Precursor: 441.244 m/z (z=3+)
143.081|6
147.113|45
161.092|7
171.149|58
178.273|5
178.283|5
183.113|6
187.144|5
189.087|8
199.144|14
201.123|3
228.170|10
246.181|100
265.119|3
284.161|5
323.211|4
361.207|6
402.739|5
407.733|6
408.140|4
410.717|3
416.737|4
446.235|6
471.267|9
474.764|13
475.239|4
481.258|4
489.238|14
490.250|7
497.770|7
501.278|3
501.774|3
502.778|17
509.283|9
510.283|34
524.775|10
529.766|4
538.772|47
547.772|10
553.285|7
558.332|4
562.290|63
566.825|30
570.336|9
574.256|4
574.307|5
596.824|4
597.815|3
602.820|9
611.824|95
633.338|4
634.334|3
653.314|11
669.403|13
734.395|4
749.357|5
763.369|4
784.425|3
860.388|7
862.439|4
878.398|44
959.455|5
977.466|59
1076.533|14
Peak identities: 147.113 = y1 +K, 246.181 = y2 +V, 361.207 = y3 +D, 490.250 = y4 +E, 653.314 = y5 +Y, 497.770 = y8 2+ +RGK, 562.290 = y9 2+ +E, 611.824 = y10 2+ +V, 199.144 = b2 +VV, 669.403 = b6, 416.737 = b7 2+ +Y, 481.258 = b8 2+ +E, 1076.533 = b9 +D, 538.772 = b9 2+, 228.170 = y2-H2O, 410.717 = y7-H2O 2+, 553.285 = y9-H2O 2+, 602.820 = y10-H2O 2+, 407.733 = b7-H2O 2+, 529.766 = b9-H2O 2+, 171.149 = a2, 408.140 = internal YED, 471.267 = internal ERGK
Rank 1: VVERGKYEDVK
Match probability: 90%
Alternative assignments: nothing close
Mods: none
Elemental formula: C58H96N16O19
Theoretical neutral mass: 1320.7038 Da
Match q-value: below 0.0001
Neutral mass: 1320.710 Da
Order taken from the database: R4-K6

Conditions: Species in the dataset: Homo sapiens and Mus musculus. Sample details: genotype: JMJD5 catalytically dead mutant. Proteins were subjected to digestion with trypsin. Tandem mass spectra were obtained on Orbitrap Fusion Lumos by means of HCD fragmentation.